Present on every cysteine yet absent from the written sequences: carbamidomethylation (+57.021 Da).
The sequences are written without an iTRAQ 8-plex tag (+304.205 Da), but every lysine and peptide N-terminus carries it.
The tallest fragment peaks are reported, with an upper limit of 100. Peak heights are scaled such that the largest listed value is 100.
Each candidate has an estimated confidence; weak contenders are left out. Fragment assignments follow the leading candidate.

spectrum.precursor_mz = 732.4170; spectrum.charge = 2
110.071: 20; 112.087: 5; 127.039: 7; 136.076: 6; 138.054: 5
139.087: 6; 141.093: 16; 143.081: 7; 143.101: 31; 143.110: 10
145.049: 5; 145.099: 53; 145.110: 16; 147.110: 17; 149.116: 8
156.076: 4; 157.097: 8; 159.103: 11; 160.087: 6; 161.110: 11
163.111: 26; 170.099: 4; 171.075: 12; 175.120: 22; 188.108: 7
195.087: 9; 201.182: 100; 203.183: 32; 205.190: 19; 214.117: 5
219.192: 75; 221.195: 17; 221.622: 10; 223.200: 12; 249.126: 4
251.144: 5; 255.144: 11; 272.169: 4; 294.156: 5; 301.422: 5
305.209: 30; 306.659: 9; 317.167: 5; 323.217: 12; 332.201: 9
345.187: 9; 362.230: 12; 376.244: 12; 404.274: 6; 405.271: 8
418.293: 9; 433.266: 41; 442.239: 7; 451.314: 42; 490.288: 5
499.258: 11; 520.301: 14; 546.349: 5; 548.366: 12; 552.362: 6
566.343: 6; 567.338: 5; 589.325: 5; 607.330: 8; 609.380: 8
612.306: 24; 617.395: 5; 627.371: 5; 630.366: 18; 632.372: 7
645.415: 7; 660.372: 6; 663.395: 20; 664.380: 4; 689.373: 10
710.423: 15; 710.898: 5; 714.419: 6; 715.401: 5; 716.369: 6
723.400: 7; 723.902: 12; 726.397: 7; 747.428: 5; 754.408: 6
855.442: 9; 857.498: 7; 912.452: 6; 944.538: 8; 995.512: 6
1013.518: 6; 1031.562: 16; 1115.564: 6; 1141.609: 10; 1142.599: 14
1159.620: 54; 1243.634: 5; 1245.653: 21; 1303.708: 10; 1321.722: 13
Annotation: y1 = 451.314, y2 = 552.362, y3 = 609.380, y4 = 710.423, y5 = 857.498, y6 = 944.538, y7 = 1031.562, b1 = 433.266, b2 = 520.301, b3 = 607.330, b4 = 754.408, b5 = 855.442, b6 = 912.452, b7 = 1013.518, b3-H2O = 589.325, b7-H2O = 995.512, a1 = 405.271, prec-H2O++ = 723.400, prec-NH3++ = 723.902, intact tag = 305.209
Match: QSSFTGTK (firm)
Mods: only the fixed ones
Formula: C50[13C]14H106N16[15N]2O20
Precursor mass error: -3.2 ppm
Matched intensity: 20%
Measured neutral mass: 1462.819 Da
Peptide ends: one end was not made by the enzyme
Order not fixed by the main ion series: none

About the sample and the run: Material from Penaeus vannamei was analysed. Recorded for this sample: material: hepatopancreas; treatment: white spot syndrome virus infection; time: 12 h post infection. The peptides come from proteins digested with trypsin. These spectra were measured on Q Exactive HF.